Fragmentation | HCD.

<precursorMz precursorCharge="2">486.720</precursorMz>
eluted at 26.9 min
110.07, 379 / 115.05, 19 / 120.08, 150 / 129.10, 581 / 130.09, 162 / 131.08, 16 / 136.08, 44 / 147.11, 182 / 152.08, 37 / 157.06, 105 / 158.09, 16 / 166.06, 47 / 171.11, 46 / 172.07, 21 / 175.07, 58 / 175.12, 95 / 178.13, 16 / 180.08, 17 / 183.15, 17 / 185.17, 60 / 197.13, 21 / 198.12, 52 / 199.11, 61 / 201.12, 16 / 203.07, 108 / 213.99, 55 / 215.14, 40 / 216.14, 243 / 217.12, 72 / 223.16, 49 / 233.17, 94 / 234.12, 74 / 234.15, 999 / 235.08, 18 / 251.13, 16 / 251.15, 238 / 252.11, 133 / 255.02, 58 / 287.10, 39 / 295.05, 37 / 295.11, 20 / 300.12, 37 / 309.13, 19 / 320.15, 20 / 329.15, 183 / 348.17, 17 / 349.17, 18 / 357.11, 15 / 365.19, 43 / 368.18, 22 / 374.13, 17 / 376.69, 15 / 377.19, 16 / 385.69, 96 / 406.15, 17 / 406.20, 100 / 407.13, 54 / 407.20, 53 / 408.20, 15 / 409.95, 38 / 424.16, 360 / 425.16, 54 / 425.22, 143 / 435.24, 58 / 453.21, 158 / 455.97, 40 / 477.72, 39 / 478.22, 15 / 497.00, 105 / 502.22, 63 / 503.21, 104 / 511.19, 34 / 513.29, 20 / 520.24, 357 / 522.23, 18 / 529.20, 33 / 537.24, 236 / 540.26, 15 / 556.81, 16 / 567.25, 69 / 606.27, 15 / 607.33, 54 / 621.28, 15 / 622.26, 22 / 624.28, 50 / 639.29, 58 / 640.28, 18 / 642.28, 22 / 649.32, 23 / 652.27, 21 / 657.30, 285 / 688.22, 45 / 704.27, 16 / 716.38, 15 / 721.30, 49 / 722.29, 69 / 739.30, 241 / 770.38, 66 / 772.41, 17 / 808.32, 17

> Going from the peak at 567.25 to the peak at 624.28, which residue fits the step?
The gap amounts to 57.03; the matching residue is glycine (G) at residue mass 57.02.

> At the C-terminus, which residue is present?
Lysine, K.

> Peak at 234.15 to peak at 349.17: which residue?
The match is aspartate (D): gap 115.02, residue mass 115.03.

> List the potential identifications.
SDLHNGDSK (90%)

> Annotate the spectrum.
110.07  imm. H
129.10  y1-H2O
130.09  y1-NH3
147.11  y1
172.07  internal NG
175.07  a2
203.07  b2
216.14  y2-H2O
217.12  y2-NH3
223.16  internal LH-CO
234.15  y2
251.15  internal LH
252.11  y5-NH3 2+
287.10  internal NGD
309.13  internal HNG
320.15  y6-H2O 2+
329.15  y6 2+
349.17  y3
365.19  internal LHN
374.13  internal NGDS
376.69  y7-H2O 2+
385.69  y7 2+
406.20  y4
424.16  internal HNGD
425.22  a4
453.21  b4
477.72  p-H2O 2+
503.21  y5-NH3
520.24  y5
567.25  b5
606.27  b6-H2O
624.28  b6
639.29  y6-H2O
640.28  y6-NH3
657.30  y6
721.30  b7-H2O
739.30  b7
770.38  y7
808.32  b8-H2O

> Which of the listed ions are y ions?
y1, y2, y3, y4, y5, y6 and y7.

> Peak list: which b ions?
b2, b4, b5, b6 and b7.

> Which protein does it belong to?
Sulfotransferase 4A1 (SULT4A1, Q9BR01), residues 119 to 127.